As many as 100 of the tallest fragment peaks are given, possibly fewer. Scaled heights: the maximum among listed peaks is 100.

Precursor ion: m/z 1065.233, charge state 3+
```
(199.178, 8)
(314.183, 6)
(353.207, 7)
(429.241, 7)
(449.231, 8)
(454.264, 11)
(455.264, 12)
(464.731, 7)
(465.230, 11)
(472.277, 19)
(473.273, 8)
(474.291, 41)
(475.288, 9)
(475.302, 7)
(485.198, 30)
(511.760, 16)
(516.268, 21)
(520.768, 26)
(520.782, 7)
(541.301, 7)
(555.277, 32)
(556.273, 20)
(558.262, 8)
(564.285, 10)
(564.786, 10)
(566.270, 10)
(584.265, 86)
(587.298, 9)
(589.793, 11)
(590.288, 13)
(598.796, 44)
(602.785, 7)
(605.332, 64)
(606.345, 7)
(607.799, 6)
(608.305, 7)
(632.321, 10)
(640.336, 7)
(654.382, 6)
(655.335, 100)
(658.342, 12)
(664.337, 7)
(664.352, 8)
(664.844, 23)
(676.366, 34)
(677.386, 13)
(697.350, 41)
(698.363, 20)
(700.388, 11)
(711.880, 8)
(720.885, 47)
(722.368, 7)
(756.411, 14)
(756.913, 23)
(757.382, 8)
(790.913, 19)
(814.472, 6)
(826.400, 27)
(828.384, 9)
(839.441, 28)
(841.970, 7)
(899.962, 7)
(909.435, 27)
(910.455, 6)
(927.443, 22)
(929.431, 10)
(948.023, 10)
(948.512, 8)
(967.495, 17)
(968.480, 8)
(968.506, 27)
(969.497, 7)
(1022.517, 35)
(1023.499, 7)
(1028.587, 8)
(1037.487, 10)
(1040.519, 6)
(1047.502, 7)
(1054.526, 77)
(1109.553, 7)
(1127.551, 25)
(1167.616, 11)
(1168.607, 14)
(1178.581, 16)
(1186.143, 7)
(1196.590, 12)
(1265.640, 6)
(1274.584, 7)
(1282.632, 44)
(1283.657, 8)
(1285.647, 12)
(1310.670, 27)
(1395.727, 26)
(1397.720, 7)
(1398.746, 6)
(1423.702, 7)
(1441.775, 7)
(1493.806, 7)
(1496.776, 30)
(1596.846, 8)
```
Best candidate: [Carbamidomethyl]-SPENVIETISSLLASVTLDLSQYAMDIVK
Reliability: moderate
Neutral mass: 3192.677 Da
Ions assigned:
y4	474.291
b4	485.198
a5	556.273
b5	584.265
y5	605.332
y6	676.366
b6	697.350
y12++	698.363
b7	826.400
y7	839.441
b8-H2O	909.435
b8	927.443
y8	967.495
b9-H2O	1022.517
b9-NH3	1023.499
y9-NH3	1037.487
b9	1040.519
y9	1054.526
b10-H2O	1109.553
b10	1127.551
y10	1167.616
b11-H2O	1196.590
y11	1282.632
b12-NH3	1310.670
y12	1395.727
b14-H2O	1493.806
y13	1496.776

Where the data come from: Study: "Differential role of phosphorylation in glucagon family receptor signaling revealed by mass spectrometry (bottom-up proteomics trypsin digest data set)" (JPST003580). organism=Homo sapiens. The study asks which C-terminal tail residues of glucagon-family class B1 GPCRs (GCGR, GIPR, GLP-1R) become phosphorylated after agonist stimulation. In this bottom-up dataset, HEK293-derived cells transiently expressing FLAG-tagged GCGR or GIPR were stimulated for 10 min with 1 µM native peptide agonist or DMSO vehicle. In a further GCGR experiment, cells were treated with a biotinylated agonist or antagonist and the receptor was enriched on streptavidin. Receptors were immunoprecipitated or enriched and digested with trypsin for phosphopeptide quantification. Sample details: strain: FreeStyle 293-F; material: cells; treatment: biotinylated GCGR agonist; dose: 1 µM; time: 10 min. Enzyme used for proteolysis: trypsin.